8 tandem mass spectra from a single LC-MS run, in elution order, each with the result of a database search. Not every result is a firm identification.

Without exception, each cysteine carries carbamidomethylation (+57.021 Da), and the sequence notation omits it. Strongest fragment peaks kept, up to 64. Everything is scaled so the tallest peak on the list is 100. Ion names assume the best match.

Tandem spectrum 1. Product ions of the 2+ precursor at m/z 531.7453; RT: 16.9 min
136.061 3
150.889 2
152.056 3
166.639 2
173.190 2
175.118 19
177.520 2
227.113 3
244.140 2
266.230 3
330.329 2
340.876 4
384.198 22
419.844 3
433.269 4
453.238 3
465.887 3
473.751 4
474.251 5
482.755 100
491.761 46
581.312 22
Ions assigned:
* 175.118 = y1 +R
* 581.312 = y5
* 244.140 = b2 +SR
* 227.113 = b2-NH3
* 384.198 = b4-H3PO4
* 482.755 = prec-H3PO4²⁺
Proposed peptide: SRAS(ph)PATHR
P(correct): 90%
Chemical formula: C39H68N17O16P; Matched intensity: 65%; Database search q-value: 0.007

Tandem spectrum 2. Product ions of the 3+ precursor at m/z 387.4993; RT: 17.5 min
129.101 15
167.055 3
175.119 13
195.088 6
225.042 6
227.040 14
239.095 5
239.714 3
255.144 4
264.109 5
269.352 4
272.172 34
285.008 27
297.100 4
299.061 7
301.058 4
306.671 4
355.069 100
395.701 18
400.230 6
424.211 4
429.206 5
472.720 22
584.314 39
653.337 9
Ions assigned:
* 175.119 = y1 +R
* 272.172 = y2 +P
* 400.230 = y3 +Q
* 584.314 = y5 +PS
* 255.144 = y2-NH3
* 653.337 = y6-H3PO4
* 395.701 = y7-H3PO4²⁺
* 424.211 = y8-H3PO4²⁺
Proposed peptide: TNGHS(ph)PSQPR
P(correct): 99%
Chemical formula: C43H70N17O19P; Matched intensity: 35%

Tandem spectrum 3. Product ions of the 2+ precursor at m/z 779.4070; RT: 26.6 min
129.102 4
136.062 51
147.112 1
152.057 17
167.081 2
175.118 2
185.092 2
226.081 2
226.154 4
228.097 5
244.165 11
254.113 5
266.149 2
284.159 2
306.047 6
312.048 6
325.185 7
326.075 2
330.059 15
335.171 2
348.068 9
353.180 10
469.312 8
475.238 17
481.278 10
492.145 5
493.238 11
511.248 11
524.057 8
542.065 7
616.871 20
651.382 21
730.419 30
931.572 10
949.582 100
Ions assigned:
* 147.112 = y1 +K
* 244.165 = y2 +P
* 469.312 = y4 +PK
* 949.582 = y9
* 616.871 = y12²⁺ +PSV
* 326.075 = b3 +SAS(ph)
* 129.102 = y1-H2O
* 226.154 = y2-H2O
* 931.572 = y9-H2O
* 651.382 = y13-H3PO4²⁺
* 228.097 = b3-H3PO4
* 492.145 = b5-H2O
* 511.248 = b6-H3PO4
* 730.419 = prec-H3PO4²⁺
* 167.081 = PS-H2O internal
* 185.092 = PS internal
* 266.149 = PSV-H2O internal
* 284.159 = PSV internal
* 353.180 = PGPT internal
* 481.278 = PGPTK internal
Proposed peptide: SAS(ph)PSVPGPTKPKPK
P(correct): 90%
Chemical formula: C66H113N18O23P; Matched intensity: 62%

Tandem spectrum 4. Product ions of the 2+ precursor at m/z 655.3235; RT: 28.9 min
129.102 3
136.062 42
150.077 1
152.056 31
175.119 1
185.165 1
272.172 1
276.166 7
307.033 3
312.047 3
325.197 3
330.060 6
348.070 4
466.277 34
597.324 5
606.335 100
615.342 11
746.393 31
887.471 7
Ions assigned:
* 175.119 = y1 +R
* 272.172 = y2 +P
* 466.277 = y4 +PP
* 325.197 = b3 +APR
* 887.471 = y9-H3PO4
* 746.393 = b8-H3PO4
* 606.335 = prec-H3PO4²⁺
Proposed peptide: APRPSAPS(ph)PPPR
P(correct): 75%
Next best: APRPS(ph)APSPPPR (confidence 10%)

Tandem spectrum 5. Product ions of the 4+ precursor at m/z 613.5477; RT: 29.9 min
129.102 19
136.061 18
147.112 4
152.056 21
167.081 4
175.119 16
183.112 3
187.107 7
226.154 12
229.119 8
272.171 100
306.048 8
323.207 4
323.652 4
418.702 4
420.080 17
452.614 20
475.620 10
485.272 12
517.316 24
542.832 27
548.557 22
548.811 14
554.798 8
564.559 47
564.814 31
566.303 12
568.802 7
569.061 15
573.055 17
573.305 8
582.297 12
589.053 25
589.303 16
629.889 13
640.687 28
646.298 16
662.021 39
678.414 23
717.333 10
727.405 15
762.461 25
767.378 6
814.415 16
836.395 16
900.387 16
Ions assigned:
* 175.119 = y1 +R
* 272.171 = y2 +P
* 566.303 = y9²⁺
* 727.405 = y12²⁺ +PPK
* 485.272 = y12³⁺
* 646.298 = b6
* 323.652 = b6²⁺
* 717.333 = b7 +A
* 517.316 = y9-H3PO4²⁺
* 629.889 = y11-H3PO4²⁺
* 678.414 = y12-H3PO4²⁺
* 582.297 = b6-CH4SO
* 767.378 = b8-CH4SO
* 589.053 = prec-H3PO4⁴⁺
* 323.207 = PPK internal
* 589.303 = prec-H3PO4⁴⁺ isotope
Proposed peptide: RVGM(ox)ADANS(ph)PPKPLSKPRT(ph)PR
P(correct): 75%
Next best: RVGM(ox)ADANS(ph)PPKPLS(ph)KPRTPR (confidence 15%)

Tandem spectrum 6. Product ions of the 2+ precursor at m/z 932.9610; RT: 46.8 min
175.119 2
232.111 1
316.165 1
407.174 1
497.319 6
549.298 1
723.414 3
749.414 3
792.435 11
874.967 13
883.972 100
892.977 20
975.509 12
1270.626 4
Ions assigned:
* 175.119 = y1 +R
* 549.298 = y5
* 749.414 = y7 +SL
* 975.509 = y9 +PE
* 497.319 = b5
* 723.414 = b7 +PE
* 1270.626 = y12-H3PO4
* 792.435 = b8-H3PO4
* 883.972 = prec-H3PO4²⁺
Proposed peptide: LGGLRPES(ph)PESLTSVSR
P(correct): 90%
Chemical formula: C75H130N23O30P; Matched intensity: 80%; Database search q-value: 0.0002

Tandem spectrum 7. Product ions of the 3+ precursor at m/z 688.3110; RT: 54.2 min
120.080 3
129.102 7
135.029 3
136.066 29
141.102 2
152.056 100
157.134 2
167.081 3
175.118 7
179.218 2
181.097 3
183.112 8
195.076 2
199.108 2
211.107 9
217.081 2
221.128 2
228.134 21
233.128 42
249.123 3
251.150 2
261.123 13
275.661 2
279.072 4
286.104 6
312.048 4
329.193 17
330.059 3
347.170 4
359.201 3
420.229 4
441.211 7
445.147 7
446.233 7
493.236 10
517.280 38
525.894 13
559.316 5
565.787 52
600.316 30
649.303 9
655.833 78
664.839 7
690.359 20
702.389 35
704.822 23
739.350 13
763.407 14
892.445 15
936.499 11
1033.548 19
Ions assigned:
* 175.118 = y1 +R
* 329.193 = y3 +PG
* 702.389 = y6 +PLY
* 420.229 = y7²⁺ +H
* 936.499 = y8 +P
* 1033.548 = y9 +P
* 517.280 = y9²⁺
* 649.303 = y11²⁺ +PS(ph)
* 228.134 = b2 +LN
* 600.316 = y11-H3PO4²⁺
* 739.350 = y13-H3PO4²⁺
* 211.107 = b2-NH3
Proposed peptide: LNPYPT(ph)PS(ph)PPHPLYPGR
P(correct): 98%
Chemical formula: C90H133N23O29P2; Matched intensity: 29%

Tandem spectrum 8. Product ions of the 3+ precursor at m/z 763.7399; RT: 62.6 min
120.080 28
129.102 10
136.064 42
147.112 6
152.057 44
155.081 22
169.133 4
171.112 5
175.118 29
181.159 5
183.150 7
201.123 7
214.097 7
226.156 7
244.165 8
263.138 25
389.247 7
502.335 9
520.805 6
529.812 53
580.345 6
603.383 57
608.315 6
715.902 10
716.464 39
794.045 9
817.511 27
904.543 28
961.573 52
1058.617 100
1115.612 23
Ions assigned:
* 175.118 = y1 +R
* 389.247 = y3 +LT
* 502.335 = y4 +L
* 603.383 = y5 +T
* 716.464 = y6 +L
* 817.511 = y7 +T
* 904.543 = y8 +S
* 961.573 = y9 +G
* 1058.617 = y10 +P
* 529.812 = y10²⁺
* 520.805 = y10-H2O²⁺
* 155.081 = PG internal
* 201.123 = VT internal
* 226.156 = PK internal
Proposed peptide: GELES(ph)PKPLVTPGSTLTLLTR
P(correct): 90%
Next best: GELESPKPLVT(ph)PGSTLTLLTR (confidence 5%)
Chemical formula: C98H170N25O35P; Matched intensity: 64%; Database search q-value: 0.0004

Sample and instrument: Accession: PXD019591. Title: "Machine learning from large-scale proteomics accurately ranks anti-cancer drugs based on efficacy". The sample analysed here came from Homo sapiens. Digestion protease: trypsin. For these measurements the instrument was Q Exactive Plus.